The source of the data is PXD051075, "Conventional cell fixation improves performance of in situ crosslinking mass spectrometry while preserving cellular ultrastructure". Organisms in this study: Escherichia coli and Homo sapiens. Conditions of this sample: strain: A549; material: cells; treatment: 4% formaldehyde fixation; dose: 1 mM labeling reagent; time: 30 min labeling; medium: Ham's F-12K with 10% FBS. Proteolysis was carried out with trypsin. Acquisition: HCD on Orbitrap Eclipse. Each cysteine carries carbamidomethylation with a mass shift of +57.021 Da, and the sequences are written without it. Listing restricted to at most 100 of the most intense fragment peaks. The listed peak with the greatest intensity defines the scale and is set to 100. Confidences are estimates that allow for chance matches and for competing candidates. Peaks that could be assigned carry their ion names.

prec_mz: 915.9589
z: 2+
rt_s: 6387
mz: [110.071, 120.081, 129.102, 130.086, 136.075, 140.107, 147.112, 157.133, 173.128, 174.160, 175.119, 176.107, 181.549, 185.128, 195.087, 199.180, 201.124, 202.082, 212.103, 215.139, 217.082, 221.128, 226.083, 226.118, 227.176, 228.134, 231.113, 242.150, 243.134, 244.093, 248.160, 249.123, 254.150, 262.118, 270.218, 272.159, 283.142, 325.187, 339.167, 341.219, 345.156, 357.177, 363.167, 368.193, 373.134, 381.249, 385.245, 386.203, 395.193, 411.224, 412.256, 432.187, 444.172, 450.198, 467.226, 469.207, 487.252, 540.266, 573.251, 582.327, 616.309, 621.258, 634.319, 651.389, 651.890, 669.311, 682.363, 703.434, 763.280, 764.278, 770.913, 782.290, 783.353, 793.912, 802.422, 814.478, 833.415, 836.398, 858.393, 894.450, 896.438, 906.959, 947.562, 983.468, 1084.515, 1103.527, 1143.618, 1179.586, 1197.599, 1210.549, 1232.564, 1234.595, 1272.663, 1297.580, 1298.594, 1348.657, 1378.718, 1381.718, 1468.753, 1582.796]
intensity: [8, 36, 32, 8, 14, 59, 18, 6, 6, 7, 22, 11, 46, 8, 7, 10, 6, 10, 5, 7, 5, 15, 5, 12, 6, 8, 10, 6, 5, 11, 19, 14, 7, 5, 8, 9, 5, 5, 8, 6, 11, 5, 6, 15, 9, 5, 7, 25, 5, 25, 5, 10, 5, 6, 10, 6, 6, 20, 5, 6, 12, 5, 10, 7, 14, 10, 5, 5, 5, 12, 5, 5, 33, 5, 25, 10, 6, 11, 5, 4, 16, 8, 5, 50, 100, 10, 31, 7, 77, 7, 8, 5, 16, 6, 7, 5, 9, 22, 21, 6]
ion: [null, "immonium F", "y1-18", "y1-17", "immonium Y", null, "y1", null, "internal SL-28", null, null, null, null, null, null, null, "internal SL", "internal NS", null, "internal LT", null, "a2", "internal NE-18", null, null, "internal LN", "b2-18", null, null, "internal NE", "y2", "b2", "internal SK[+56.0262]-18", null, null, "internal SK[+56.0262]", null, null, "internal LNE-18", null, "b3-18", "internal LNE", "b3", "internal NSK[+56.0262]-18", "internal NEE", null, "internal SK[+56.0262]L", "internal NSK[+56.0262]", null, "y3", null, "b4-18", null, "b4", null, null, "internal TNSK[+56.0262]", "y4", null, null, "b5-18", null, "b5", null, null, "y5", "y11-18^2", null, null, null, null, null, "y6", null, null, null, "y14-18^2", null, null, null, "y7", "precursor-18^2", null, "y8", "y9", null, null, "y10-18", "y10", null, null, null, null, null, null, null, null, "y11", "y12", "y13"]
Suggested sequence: FTNSK[+56.0262]LTSLNEEYTK
How sure: strong, 90%
PTMs: propionylation on K5 | Calculated monoisotopic mass: 1829.9047 Da | Precursor mass error: -0.8 ppm | Matched intensity: 59% | Bond coverage: 13 of 14 | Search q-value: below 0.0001 | Protein: DNA mismatch repair protein Msh2 (MSH2, P43246) | Protein positions: 551-565 | Protein's organism: Homo sapiens | Precursor neutral mass: 1829.903 Da